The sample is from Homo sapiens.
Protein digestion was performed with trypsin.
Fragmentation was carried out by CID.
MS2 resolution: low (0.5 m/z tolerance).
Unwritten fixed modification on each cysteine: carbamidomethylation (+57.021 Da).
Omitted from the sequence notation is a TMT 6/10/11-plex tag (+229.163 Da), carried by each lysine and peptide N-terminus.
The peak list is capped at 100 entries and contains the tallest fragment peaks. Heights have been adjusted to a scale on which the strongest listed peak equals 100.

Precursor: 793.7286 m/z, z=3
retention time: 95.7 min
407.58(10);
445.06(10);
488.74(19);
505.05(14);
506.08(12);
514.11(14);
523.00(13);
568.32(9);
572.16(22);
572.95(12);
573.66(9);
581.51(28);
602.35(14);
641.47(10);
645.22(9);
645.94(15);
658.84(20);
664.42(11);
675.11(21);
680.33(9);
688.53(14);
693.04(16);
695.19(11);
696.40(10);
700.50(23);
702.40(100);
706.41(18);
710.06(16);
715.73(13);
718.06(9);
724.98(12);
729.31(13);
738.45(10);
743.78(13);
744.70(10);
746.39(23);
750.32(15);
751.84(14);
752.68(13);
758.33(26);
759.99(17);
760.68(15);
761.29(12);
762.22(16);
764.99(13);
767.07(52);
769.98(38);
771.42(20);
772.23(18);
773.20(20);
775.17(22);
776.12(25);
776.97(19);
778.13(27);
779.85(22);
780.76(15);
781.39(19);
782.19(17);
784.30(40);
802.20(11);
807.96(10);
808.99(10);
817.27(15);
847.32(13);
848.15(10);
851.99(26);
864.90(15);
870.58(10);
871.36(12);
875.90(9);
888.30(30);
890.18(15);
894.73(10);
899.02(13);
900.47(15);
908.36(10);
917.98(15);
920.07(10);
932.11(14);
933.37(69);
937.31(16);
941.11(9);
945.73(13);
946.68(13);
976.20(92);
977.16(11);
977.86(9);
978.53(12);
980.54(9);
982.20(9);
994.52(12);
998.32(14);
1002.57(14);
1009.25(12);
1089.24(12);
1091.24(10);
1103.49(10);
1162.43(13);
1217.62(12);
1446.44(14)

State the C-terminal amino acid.
Arginine, written R.

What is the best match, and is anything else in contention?
* PCESVSSSVQLPEDELFAR 0.99

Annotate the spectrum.
645.94: b10 2+
658.84: y11 2+
702.40: y12 2+ or b11 2+
750.32: y6
784.30: b5-H2O
976.20: y8 or b7
1162.43: b9
1217.62: y10